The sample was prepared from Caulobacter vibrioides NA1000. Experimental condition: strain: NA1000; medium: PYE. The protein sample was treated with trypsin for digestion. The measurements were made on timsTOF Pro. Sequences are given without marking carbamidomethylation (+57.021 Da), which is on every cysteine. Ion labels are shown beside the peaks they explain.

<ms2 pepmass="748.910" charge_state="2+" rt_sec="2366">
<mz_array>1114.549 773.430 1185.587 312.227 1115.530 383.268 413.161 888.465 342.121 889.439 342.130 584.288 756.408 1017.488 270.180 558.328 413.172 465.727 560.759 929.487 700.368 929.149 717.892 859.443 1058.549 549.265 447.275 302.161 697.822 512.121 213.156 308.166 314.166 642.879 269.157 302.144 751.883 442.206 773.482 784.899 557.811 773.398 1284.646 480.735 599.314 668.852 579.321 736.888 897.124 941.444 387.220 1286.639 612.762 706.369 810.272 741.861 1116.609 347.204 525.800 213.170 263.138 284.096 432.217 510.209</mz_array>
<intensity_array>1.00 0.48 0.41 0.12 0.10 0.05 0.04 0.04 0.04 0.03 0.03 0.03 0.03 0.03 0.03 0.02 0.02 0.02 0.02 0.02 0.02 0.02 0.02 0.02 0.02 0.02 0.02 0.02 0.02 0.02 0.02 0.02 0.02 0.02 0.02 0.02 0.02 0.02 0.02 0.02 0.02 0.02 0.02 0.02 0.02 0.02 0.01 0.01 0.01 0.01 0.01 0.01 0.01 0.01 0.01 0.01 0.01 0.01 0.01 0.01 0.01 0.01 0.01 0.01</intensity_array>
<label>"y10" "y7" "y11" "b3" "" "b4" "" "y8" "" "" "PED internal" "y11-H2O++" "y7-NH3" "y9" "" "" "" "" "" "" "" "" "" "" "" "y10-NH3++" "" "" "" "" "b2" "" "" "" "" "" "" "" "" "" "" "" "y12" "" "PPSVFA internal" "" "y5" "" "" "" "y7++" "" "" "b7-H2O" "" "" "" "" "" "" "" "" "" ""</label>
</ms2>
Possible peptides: {"VLVAPEDPPSVFAR": 0.99}
Theoretical neutral mass: 1495.8035 Da
Explained intensity: 71%
Backbone bonds with an ion: 7 of 13
Species: Caulobacter vibrioides
Precursor neutral mass: 1495.805 Da
Cleavage: one end was not made by the enzyme
Residues the ladder does not order: V1-L2, S10-R14